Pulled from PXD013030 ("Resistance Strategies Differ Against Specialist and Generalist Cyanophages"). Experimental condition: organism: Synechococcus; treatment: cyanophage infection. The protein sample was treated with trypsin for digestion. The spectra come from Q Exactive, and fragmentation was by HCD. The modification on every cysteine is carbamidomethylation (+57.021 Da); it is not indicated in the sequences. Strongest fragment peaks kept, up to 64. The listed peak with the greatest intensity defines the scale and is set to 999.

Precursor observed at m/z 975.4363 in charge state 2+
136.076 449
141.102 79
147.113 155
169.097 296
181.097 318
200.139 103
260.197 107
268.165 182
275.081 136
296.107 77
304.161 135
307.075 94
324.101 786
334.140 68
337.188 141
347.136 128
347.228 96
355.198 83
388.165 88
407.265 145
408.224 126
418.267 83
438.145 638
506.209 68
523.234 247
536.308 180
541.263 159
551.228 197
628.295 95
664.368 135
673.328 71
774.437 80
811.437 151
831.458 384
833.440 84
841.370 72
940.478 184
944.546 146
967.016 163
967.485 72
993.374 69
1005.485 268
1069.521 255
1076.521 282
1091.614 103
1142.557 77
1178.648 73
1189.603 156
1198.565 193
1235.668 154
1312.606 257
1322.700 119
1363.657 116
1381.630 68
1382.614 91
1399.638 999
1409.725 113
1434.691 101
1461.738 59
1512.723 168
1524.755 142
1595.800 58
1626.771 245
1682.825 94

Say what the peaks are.
- y(1) +K, 147.113
- y(2) +I, 260.197
- y(3) +F, 407.265
- y(4) +E, 536.308
- y(5) +Q, 664.368
- y(6) +F, 811.437
- y(7) +E, 940.478
- y(8) +E, 1069.521
- y(9) +E, 1198.565
- y(10) +N, 1312.606
- y(11) +S, 1399.638
- y(12) +I, 1512.723
- y(13) +N, 1626.771
- b(2) +YC, 324.101
- b(3) +N, 438.145
- b(4) +I, 551.228
- y(11)-H2O, 1381.630
- y(11)-NH3, 1382.614
- a(2), 296.107
- a(4), 523.234
- internal CN, 275.081
- internal CNI, 388.165
- imm Y, 136.076

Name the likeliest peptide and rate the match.
YCNISNEEEFQEFIK (99%)

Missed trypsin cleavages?
No missed sites.

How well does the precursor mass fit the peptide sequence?
A theoretical m/z of 975.4329 puts the error at +3.5 ppm.

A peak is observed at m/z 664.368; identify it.
Assignment for m/z 664.368: y(5), i.e. the last 5 residues (QEFIK), charge 1+.

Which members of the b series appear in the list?
b2, b3 and b4.